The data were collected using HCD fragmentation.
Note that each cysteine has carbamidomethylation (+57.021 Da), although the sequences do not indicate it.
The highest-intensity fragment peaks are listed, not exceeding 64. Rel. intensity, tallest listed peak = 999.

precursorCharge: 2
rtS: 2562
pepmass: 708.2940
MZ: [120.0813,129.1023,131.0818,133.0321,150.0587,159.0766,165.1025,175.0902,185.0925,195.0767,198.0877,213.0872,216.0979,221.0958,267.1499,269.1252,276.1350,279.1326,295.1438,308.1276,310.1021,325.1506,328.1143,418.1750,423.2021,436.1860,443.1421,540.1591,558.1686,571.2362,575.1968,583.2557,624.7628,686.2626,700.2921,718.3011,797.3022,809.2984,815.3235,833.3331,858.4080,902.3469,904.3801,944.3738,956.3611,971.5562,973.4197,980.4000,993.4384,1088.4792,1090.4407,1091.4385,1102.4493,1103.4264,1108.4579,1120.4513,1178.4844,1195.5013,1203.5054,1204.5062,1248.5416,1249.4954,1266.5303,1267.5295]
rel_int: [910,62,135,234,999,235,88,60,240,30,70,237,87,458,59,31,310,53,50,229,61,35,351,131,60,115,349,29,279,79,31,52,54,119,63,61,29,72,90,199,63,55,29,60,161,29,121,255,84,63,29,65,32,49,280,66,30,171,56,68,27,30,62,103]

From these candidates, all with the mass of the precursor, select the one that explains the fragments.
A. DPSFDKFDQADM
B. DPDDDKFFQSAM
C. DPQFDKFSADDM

The answer is B.

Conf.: 99%
Fragment annotation: Imm-F (120.0813); internal-SA-CO (131.0818); y1 (150.0587); internal-SA (159.0766); a2 (185.0925); b2-H2O (195.0767); internal-QS-H2O (198.0877); b2 (213.0872); internal-QS (216.0979); y2 (221.0958); internal-FF-CO (267.1499); internal-FQ (276.1350); internal-FF (295.1438); y3 (308.1276); b3-H2O (310.1021); b3 (328.1143); y4-H2O (418.1750); internal-FFQ (423.2021); y4 (436.1860); b4 (443.1421); b5-H2O (540.1591); b5 (558.1686); internal-PDDDK (571.2362); y5 (583.2557); b11-H2O 2+ (624.7628); b6 (686.2626); internal-PDDDKF (718.3011); b7-H2O (815.3235); b7 (833.3331); b8 (980.4000); y9 (1088.4792); b9-H2O (1090.4407); b9-NH3 (1091.4385); b9 (1108.4579); b10 (1195.5013); y10 (1203.5054); y10 M+1 (1204.5062); b11-NH3 (1249.4954); b11 (1266.5303)